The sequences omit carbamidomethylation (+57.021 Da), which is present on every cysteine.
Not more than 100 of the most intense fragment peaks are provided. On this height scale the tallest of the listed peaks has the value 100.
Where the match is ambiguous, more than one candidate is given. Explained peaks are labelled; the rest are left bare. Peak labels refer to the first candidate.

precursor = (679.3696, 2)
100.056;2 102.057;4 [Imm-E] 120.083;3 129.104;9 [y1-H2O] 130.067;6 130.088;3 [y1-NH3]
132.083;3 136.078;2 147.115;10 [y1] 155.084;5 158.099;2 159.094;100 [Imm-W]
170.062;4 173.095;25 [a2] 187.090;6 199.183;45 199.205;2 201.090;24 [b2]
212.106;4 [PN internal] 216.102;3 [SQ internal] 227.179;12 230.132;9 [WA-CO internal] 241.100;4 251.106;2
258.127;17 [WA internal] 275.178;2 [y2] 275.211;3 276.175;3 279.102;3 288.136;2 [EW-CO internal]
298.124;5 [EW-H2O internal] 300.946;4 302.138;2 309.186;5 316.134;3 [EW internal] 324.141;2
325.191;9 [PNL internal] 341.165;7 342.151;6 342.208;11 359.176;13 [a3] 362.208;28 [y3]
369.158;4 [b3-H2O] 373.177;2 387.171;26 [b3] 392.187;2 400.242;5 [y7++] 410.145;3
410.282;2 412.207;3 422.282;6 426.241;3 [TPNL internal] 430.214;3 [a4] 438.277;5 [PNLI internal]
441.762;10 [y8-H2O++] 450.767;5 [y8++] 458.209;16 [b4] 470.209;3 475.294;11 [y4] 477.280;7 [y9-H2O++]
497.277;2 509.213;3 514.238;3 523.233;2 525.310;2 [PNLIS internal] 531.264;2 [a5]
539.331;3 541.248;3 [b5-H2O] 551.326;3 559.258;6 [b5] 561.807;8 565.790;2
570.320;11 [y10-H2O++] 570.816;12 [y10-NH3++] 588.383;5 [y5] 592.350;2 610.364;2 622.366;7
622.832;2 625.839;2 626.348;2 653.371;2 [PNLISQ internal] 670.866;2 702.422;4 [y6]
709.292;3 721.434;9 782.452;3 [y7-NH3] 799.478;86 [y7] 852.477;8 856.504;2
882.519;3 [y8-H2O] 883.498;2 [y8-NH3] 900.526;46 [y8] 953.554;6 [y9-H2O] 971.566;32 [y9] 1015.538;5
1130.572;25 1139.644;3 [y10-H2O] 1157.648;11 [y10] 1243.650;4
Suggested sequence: AEWATPNLISQK [very high]
Modifications: none
Calculated mass: 1356.7038 Da
Error: +15.4 ppm
Matched intensity: 70%
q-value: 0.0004
Source protein: D-alanyl carrier protein (dltC, A0AAW8RFU2)
Location: 62-73
Measured neutral mass: 1356.725 Da
Order not fixed by the main ion series: A1-E2
Probable co-eluting peptide: IIDYMVAEFKK, 2+, precursor 678.87. Ions: b2 227.179, y2 275.211, b3 342.208, y3 422.282, y4 551.326, y5 622.366, y6 721.434, y7 852.477, y8 1015.538, y9 1130.572, y10 1243.650

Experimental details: Sample details: material: bacterial cells; medium: meat simulation medium; time: exponential growth phase. enzyme=trypsin. The peptide ions were fragmented by HCD; the mass spectrometer was Q Exactive HF-X.